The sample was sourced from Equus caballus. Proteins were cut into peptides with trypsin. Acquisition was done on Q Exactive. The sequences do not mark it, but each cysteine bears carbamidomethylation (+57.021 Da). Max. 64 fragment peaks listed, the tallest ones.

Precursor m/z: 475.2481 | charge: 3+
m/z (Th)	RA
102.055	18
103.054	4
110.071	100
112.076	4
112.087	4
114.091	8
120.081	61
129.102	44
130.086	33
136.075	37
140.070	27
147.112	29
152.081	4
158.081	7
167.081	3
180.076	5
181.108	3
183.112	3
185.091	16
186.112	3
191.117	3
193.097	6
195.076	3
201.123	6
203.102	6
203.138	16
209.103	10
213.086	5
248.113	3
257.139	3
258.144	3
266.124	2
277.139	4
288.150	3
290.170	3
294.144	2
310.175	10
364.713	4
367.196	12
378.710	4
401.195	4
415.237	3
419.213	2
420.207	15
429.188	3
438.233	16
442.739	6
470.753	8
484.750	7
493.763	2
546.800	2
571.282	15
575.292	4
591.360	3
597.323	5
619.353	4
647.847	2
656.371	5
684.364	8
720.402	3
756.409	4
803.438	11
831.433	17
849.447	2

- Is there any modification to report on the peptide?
  Nope.

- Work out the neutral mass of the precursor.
  From (m/z − 1.00728) × 3 we get 1422.722 Da.

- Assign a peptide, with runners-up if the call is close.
  ETTTRLFHAGYK (99%)

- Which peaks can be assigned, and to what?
  a1 = 102.055 | imm H = 110.071 | imm R-NH3 = 112.087 | imm F = 120.081 | y1-H2O = 129.102 | y1-NH3 = 130.086 | imm Y = 136.075 | y1 = 147.112 | int. HA-CO = 181.108 | a2 = 203.102 | int. HA = 209.103 | b2-H2O = 213.086 | int. HAG = 266.124 | y5^2 = 288.150 | y2 = 310.175 | y3 = 367.196 | int. HAGY = 429.188 | y4 = 438.233 | b8-H2O^2 = 484.750 | y9^2 = 546.800 | b5-H2O = 571.282 | y5 = 575.292 | y10^2 = 597.323 | y11^2 = 647.847 | b6-H2O = 684.364 | b7-H2O = 831.433 | b7 = 849.447

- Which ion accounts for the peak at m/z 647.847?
  m/z 647.847 represents y11^2, namely the last 11 residues (TTTRLFHAGYK), charge 2+.